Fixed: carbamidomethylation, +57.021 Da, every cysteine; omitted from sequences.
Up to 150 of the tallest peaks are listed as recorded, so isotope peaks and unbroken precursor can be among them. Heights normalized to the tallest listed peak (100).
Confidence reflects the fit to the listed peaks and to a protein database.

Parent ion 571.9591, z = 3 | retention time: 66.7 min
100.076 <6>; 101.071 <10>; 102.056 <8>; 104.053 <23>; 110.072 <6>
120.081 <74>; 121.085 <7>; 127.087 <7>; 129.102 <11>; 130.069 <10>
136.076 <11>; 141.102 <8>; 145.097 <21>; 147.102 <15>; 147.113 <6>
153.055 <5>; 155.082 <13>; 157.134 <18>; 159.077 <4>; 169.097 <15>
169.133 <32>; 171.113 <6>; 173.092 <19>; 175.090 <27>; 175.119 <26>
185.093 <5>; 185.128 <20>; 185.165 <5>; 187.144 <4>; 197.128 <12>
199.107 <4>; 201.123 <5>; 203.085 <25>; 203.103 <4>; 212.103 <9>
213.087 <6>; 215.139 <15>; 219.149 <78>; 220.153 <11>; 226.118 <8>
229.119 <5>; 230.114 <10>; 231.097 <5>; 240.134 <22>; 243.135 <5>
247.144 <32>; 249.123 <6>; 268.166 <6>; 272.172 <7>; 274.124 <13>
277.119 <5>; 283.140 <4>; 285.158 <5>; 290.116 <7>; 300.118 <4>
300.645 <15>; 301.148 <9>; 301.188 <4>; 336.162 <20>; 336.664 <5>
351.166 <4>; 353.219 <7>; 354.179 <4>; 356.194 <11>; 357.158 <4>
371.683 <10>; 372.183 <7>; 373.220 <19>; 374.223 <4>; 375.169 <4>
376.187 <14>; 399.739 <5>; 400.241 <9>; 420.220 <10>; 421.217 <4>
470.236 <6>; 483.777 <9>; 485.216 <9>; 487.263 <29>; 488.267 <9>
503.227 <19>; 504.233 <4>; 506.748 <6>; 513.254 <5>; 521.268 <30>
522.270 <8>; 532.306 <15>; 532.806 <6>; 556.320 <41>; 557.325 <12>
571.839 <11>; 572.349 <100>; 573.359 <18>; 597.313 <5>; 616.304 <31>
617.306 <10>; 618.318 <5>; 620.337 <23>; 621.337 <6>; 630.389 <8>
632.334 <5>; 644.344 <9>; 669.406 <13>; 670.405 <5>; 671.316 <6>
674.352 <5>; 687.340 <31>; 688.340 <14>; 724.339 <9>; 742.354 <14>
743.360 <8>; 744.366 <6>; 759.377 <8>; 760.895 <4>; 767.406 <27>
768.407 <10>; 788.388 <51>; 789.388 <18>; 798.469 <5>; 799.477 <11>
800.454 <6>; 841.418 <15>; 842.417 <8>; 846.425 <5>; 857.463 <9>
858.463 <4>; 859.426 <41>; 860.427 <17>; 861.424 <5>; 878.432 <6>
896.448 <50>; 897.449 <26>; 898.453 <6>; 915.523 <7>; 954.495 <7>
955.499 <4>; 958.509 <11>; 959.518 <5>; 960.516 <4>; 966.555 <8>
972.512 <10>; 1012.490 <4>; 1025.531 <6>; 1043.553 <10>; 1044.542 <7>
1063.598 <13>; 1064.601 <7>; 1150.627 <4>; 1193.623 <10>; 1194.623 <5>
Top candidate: MAATQPAALATAENPTR
Estimated confidence: firm
Modified residues: none
Molecular formula: C71H120N22O25S
Calculated monoisotopic mass: 1712.8516 Da
Precursor mass error: +2.3 ppm
Neutral mass: 1712.855 Da
Order taken from the database: M1-A2, P6-A7, P15-T16
Peak assignments: y7 at 788.388, y8 at 859.426, y5 at 616.304, y6 at 687.340, y4 at 487.263, a2 at 175.090, y1 at 175.119, b2 at 203.085, M immonium at 104.053, internal PAA at 240.134, y3 at 373.220, b5 at 503.227, y7 iso1 at 789.388, y8 iso1 at 860.427, y8-18 at 841.418, y6 iso1 at 688.340, b8 at 742.354, b3 at 274.124, y3-17 at 356.194, y5 iso1 at 617.306, y12-18 at 1193.623, Q immonium at 101.071, y9 at 972.512, y10 at 1043.553, b8-18 at 724.339, internal ATQ at 301.148, b5-18 at 485.216, y4 iso1 at 488.267, b8 iso1 at 743.360, E immonium at 102.056, y9-18 at 954.495, internal PAAL at 353.219, y4-17 at 470.236, b8 iso2 at 744.366, y10-18 at 1025.531, b7 at 671.316, y12-18(2+) at 597.313, y12-18 iso1 at 1194.623, y8 iso2 at 861.424, internal ATQ-18 at 283.140, b4-18 at 357.158, b5 iso1 at 504.233, y3 iso1 at 374.223, b4 at 375.169, y9-18 iso1 at 955.499, y8-18(2+) at 421.217
Likely also present: ATGNTFLHSNPEFGPK, charge 3, m/z 572.95; its peaks: y1 at 147.113, b2 at 173.092, b3 at 230.114, y3 at 301.188, y6 at 674.352, b8 at 842.417, y9 at 1012.490

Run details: Organism(s): Chlamydomonas reinhardtii. Cilia isolated by pH shock deciliation and sucrose gradient; RIPA lysis, acetone precipitation, reduction/alkylation, trypsin digestion in SDC; nano-LC C18 (EASY-nLC1200) on Q Exactive HF-X, DDA top 20 HCD; label-free quantification. Recorded for this sample: strain: 21gr (CC-1690, mt+); genotype: wild type; material: cilia. Proteolytic enzyme: trypsin. Ions fragmented via HCD.